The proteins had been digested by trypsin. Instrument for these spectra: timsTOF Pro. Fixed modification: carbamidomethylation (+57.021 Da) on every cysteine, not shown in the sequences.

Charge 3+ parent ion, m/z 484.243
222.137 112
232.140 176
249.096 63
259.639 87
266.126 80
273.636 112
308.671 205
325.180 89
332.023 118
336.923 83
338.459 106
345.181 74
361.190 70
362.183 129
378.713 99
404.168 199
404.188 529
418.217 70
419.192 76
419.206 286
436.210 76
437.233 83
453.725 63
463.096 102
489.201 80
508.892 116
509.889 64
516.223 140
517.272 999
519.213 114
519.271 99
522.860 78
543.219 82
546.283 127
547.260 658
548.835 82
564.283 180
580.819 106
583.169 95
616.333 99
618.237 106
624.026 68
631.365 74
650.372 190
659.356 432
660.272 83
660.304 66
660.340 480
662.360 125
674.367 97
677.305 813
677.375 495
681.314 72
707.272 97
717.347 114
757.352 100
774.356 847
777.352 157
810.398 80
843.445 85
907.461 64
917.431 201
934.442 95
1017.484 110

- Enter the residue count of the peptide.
  Number of residues: 13.

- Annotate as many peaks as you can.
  {"232.14": "y2", "404.19": "y4", "517.27": "y5", "677.31": "y6", "774.36": "y7", "564.28": "b5", "677.38": "b6", "934.44": "b8", "660.27": "y6-NH3", "418.22": "b4-H2O", "419.21": "b4-NH3", "546.28": "b5-H2O", "547.26": "b5-NH3", "659.36": "b6-H2O", "660.34": "b6-NH3", "378.71": "b7-H2O 2+", "917.43": "b8-NH3", "266.13": "internal HQ", "543.22": "internal PCIGD"}

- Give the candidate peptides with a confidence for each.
  #1 QGIHQLPCIGDGR: confident

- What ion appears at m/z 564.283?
  Peak m/z 564.283 -> b5: the first 5 residues (QGIHQ), charge 1+.